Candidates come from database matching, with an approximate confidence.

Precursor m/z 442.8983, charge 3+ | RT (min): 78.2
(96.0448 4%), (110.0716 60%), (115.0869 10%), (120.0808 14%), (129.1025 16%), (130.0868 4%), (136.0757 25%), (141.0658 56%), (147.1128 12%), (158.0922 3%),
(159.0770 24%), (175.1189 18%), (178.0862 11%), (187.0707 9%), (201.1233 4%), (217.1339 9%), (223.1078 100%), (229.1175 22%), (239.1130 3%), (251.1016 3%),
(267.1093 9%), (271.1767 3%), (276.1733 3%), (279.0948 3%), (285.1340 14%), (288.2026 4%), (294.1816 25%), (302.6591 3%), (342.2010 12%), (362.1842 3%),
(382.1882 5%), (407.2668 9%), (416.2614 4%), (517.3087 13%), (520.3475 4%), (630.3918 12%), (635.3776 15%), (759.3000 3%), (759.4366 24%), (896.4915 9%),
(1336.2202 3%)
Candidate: ADPFHELTQLR
Confidence: 0.99
Alternatives: n/a
Molecular formula: C59H91N17O18; Monoisotopic mass: 1325.6728 Da; Error: +0.2 ppm; Share of listed intensity explained: 35%; Cleavages seen: 8 of 10; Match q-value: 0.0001; Observed mass: 1325.673 Da; Order taken from the database: A1-D2, P3-F4
What each peak is: 110.0716 imm H, 120.0808 imm F, 158.0922 y1-NH3, 159.0770 a2, 175.1189 y1, 187.0707 b2, 271.1767 y2-NH3, 288.2026 y2, 382.1882 internal PFH, 416.2614 y3, 517.3087 y4, 630.3918 y5, 759.4366 y6, 896.4915 y7

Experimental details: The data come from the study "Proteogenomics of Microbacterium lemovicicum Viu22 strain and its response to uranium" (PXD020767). The sample originates from Microbacterium sp. LEw-1055. Protease for the digest: trypsin. Acquisition instrument: Q Exactive HF.